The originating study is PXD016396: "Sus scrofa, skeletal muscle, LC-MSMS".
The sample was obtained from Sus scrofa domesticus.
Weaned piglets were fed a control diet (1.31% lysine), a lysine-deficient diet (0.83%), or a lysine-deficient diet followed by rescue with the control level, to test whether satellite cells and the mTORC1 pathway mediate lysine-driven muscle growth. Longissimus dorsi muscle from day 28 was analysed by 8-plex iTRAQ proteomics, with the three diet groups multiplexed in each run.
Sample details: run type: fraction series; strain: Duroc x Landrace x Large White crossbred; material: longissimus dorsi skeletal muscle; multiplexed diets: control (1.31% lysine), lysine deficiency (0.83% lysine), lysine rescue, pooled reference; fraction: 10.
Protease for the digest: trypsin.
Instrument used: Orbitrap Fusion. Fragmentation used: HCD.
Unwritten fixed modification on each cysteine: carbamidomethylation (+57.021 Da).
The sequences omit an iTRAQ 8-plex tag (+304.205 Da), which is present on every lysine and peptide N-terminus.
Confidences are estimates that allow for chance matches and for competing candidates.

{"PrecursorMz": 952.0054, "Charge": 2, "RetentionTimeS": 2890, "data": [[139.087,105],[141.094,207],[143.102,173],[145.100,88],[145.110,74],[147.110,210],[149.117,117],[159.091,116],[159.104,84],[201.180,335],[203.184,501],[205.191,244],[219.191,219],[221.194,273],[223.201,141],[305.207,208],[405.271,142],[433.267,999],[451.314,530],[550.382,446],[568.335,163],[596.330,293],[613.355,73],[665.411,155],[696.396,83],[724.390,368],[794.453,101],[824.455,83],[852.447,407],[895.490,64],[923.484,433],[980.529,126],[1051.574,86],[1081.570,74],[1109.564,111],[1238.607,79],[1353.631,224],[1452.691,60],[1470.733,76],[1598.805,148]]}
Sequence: QYQQAWEDVK (99%)
Modified residues: only the fixed ones
Chemical formula: C72[13C]14H131N21[15N]2O25
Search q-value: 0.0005
Measured neutral mass: 1901.996 Da
Order taken from the database: none
Fragment ions: y1 (451.31); y2 (550.38); y3 (665.41); y4 (794.45); y5 (980.53); y6 (1051.57); y9 (1470.73); b1 (433.27); b2 (596.33); b3 (724.39); b4 (852.45); b5 (923.48); b6 (1109.56); b7 (1238.61); b8 (1353.63); b9 (1452.69); a1 (405.27); a2 (568.34); a3 (696.40); a4 (824.46); a5 (895.49); a6 (1081.57); imm(W) (159.09)